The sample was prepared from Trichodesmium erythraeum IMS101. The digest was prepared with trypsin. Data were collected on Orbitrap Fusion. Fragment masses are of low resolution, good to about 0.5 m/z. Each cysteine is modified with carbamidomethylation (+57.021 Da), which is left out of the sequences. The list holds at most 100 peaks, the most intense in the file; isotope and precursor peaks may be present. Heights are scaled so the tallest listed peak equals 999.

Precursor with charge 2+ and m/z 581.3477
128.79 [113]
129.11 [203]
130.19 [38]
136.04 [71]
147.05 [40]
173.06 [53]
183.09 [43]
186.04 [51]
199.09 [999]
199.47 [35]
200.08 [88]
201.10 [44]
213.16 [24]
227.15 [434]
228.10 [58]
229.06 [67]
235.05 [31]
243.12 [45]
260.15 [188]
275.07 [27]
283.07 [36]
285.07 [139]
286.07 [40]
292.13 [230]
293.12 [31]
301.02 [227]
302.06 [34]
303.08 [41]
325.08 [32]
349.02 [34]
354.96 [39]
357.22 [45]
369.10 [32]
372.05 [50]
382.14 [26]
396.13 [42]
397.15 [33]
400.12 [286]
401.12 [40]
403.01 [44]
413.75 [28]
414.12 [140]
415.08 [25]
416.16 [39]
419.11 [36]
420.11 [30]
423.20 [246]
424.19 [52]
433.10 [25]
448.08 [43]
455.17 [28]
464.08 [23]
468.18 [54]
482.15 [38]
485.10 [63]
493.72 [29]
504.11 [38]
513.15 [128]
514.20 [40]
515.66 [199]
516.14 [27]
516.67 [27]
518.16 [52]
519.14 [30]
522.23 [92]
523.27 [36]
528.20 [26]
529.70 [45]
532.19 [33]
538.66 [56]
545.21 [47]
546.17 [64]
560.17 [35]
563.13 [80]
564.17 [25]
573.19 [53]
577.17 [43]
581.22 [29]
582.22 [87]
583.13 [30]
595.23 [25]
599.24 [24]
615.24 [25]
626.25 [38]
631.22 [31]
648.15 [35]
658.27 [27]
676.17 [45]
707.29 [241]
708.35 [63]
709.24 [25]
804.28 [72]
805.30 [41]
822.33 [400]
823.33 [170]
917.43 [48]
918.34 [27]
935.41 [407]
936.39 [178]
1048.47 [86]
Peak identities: {"260.15": "y(2)", "423.20": "y(3)", "522.23": "y(4)", "707.29": "y(6)", "822.33": "y(7)", "935.41": "y(8)", "1048.47": "y(9)", "227.15": "b(2)", "455.17": "b(4)", "243.12": "y(2)-NH3", "917.43": "y(8)-H2O", "199.09": "a(2)", "515.66": "b(9)^2 or y(9)-H2O^2", "136.04": "imm(Y)", "424.19": "y(3) M+1", "523.27": "y(4) M+1", "708.35": "y(6) M+1", "823.33": "y(7) M+1", "936.39": "y(8) M+1"}
Best candidate: LLIDGQVYKL [almost certain, 99%]
PTMs: none
Theoretical neutral mass: 1160.6805 Da
Precursor mass error: +0.3 ppm
Matched intensity: 48%
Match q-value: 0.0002
Source protein: Transposase (Tery_3743, Q10Y78)
Protein positions: 307-316
Organism: Trichodesmium erythraeum
Observed mass: 1160.681 Da
Stretches of unproven order: G5-Q6, K9-L10